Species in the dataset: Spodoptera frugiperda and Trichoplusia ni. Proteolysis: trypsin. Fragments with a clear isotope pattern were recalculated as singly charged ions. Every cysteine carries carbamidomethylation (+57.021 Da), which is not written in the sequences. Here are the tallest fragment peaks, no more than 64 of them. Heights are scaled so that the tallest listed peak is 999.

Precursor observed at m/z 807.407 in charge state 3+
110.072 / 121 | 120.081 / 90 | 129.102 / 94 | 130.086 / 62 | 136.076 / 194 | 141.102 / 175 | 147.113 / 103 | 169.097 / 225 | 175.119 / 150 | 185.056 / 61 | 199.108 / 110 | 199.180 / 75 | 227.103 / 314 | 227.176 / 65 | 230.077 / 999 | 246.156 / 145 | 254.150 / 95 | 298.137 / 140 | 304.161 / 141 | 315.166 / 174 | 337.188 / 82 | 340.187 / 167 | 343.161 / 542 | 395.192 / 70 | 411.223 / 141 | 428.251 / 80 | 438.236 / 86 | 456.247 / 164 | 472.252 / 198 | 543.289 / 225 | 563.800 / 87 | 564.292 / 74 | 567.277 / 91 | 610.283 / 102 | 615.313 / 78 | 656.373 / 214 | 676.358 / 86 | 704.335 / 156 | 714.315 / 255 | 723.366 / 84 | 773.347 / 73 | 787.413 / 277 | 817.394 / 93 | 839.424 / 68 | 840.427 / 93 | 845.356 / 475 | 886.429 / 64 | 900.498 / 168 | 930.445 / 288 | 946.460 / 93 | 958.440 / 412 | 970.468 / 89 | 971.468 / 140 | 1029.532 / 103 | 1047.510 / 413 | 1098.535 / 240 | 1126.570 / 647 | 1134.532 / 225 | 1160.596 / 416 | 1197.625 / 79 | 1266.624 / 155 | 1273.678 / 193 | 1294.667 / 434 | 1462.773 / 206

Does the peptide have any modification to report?
No modification to report.

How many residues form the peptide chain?
24 residues in total.

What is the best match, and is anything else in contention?
RGGGEEGAMLPAPAPEIMLAPEAR - 99%

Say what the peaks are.
y1	175.119
y2	246.156
internal APE	298.137
internal PAPA	337.188
internal PEI	340.187
internal PAPE	395.192
internal APEI	411.223
y4	472.252
y5	543.289
y10²⁺	563.800
y6	656.373
b8	714.315
y7	787.413
b9	845.356
y8	900.498
a10	930.445
b10	958.440
y9	1029.532
y11	1197.625
y14	1462.773

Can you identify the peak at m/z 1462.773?
The ion observed at m/z 1462.773 is y14. It represents the last 14 residues (PAPAPEIMLAPEAR), charge 1+.

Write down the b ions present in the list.
b8, b9 and b10.

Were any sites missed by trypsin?
After R1; 1 in total.